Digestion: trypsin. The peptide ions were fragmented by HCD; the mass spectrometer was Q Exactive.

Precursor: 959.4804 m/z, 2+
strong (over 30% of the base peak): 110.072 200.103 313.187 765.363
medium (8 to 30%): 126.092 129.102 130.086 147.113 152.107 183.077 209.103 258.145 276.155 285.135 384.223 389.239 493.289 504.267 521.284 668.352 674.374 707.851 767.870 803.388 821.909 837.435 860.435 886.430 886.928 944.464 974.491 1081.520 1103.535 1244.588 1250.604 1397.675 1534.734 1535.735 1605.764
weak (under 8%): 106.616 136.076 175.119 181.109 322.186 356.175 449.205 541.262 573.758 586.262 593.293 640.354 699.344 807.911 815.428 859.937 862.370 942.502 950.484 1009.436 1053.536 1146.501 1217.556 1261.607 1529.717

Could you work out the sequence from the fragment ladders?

Charge 2+ and m/z 959.4804 put the neutral mass of the precursor at 1916.946 Da.

y ladder, read from the C-terminal end, beginning with water plus a proton (19.018):
y1 147.113: +128.095 = K
y2 276.155: +129.042 = E
y3 389.239: +113.084 = L/I
y4 504.267: +115.028 = D
y(n) 674.374: +170.107 = a gap that may be A + V, or G + L/I (this step gives no order)
y(n) 837.435: +163.061 = Y
y(n) 974.491: +137.056 = H
y(n) 1103.535: +129.044 = E
y(n) 1250.604: +147.069 = F
y(n) 1397.675: +147.071 = F
y(n) 1534.734: +137.059 = H
y(n) 1605.764: +71.030 = A
Beyond the last y ion, up to the whole peptide (MH+): 312.19 = possibly R + R

b series, N-terminal residue first, counted from a proton (1.007):
b2 200.103: +199.096 = a gap that may be A + Q (this step gives no order)
b3 313.187: +113.084 = L/I
b4 384.223: +71.036 = A
b5 521.284: +137.061 = H
b6 668.352: +147.068 = F
b7 815.428: +147.076 = F
b8 944.464: +129.036 = E
b9 1081.520: +137.056 = H
b10 1244.588: +163.068 = Y
b12 1529.717: +285.129 = a gap that may be E + R, or V + W (this step gives no order)
Gap between the last b ion and the whole peptide (MH+, less water): 370.23 = a gap, left open

The steps fix [199.096 Da]LAHFFEHY[170.107 Da]DLEK, where a mass stands for residues that they leave open. I and L are not distinguished.

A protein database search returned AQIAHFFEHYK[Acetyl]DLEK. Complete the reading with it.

199.096 = AQ (calculated 199.096)
170.107 = K[Acetyl] (calculated 170.106)
Its calculated mass is 1916.942 Da, and the precursor gives 1916.946.

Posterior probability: 0.90
Fragment annotation:
110.072 imm(H)
126.092 imm(K(ac)-NH3)
129.102 y1-H2O
130.086 y1-NH3
136.076 imm(Y)
147.113 y1
181.109 internal AH-CO
183.077 b2-NH3
200.103 b2
209.103 internal AH
258.145 y2-H2O
276.155 y2
285.135 internal HF
313.187 b3
322.186 internal IAH
356.175 internal AHF
384.223 b4
389.239 y3
449.205 internal YK[Acetyl]D
493.289 a5
504.267 y4
521.284 b5
541.262 b9++
586.262 internal HYK[Acetyl]D
640.354 a6
668.352 b6
674.374 y5
699.344 y10++
707.851 b11++
765.363 b12++
767.870 y11++
803.388 y12++
815.428 b7
821.909 b13++
837.435 y6
859.937 y13++
860.435 y13++ 13C
886.430 b14++
886.928 b14++ 13C
944.464 b8
974.491 y7
1081.520 b9
1103.535 y8
1244.588 b10
1250.604 y9
1397.675 y10
1529.717 b12
1534.734 y11
1535.735 y11 13C
1605.764 y12